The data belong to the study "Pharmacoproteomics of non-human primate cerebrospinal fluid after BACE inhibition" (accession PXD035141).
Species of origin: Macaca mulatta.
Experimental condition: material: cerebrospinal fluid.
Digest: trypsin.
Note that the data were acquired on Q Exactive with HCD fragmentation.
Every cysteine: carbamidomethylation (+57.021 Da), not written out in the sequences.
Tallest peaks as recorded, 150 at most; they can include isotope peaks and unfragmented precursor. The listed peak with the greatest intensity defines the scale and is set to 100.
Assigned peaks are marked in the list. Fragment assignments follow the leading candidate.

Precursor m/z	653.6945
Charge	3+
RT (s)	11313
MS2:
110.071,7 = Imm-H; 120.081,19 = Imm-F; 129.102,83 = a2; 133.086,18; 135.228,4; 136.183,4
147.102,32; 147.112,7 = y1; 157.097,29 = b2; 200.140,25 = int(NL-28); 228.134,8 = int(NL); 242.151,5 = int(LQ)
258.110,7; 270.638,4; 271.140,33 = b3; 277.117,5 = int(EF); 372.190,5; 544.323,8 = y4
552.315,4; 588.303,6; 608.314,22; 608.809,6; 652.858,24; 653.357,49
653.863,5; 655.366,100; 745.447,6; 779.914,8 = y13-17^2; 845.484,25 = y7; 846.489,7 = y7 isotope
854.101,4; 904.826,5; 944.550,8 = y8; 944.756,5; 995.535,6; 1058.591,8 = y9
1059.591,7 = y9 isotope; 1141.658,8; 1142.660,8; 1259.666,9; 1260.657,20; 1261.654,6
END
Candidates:
- GVNLQEFLNVTSIHLFK (prob. 90%)
Elemental formula: C91H143N23O25
Mass error: -0.4 ppm
Share of listed intensity explained: 44%
Bond coverage: 7 of 16
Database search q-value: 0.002
Order taken from the database: G1-V2, L4-L8, T11-I13, H14-F16